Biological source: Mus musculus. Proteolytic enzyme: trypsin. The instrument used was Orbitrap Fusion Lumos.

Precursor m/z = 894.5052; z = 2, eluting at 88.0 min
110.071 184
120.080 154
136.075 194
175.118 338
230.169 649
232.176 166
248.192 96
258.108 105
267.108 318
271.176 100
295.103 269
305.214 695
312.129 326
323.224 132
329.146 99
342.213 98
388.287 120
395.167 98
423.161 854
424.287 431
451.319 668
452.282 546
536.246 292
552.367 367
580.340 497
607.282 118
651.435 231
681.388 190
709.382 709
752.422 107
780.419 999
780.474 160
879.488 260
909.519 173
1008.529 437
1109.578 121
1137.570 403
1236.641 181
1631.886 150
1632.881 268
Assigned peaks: 451.319: y1; 552.367: y2; 651.435: y3; 780.474: y4; 909.519: y5; 452.282: b1; 580.340: b2; 709.382: b3; 780.419: b4; 879.488: b5; 1008.529: b6; 1137.570: b7; 1236.641: b8; 424.287: a1; 681.388: a3; 752.422: a4; 1109.578: a7; 258.108: QE internal; 329.146: QEA internal; 120.080: immonium F; 305.214: cleaved tag
What it could be:
1) (tmtpro)-FQEAVEEVTK(tmtpro) | 99%
Mods: a TMTpro tag on the N-terminus and a TMTpro tag on K10
Calculated monoisotopic mass: 1786.9962 Da
Precursor error: -0.2 ppm
Explained intensity: 61%
Bonds covered: 9 of 9
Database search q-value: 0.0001
Organism: Mus musculus
Precursor neutral mass: 1786.996 Da